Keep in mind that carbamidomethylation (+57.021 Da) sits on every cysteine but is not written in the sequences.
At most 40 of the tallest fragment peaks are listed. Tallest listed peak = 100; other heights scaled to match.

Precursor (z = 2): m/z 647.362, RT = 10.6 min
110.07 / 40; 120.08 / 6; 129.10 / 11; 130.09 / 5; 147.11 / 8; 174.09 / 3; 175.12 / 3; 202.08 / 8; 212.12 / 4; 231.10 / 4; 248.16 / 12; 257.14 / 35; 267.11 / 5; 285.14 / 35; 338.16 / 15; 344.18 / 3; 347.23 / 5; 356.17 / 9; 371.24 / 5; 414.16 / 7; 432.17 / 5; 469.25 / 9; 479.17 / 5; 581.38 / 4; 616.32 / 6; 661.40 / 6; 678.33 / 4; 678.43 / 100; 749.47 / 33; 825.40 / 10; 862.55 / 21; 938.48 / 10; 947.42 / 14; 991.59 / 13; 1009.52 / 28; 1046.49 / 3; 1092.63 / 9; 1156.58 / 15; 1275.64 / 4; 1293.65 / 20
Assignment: NSTELAPPLPVR (near certain, 99%)
Mods: none
Chemical formula: C57H96N16O18
Monoisotopic mass: 1292.7089 Da
Explained intensity: 41%
Bond coverage: 8 of 11
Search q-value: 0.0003
Neutral mass: 1292.709 Da
Residues whose order the peaks leave open: N1-S2, P8-L9, P10-V11
Fragment assignments: 678.43 = y6, 749.47 = y7, 862.55 = y8, 991.59 = y9, 1092.63 = y10, 202.08 = b2, 414.16 = b4-H2O, 661.40 = y6-NH3, 432.17 = b4, 371.24 = y3, 581.38 = y5, 231.10 = int TE, 344.18 = int TEL, 175.12 = y1, 174.09 = a2

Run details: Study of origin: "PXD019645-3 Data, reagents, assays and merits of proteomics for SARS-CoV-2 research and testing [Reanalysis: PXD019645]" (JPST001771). The sample: material: cells. The proteins had been digested by trypsin. Recorded on Orbitrap Fusion Lumos.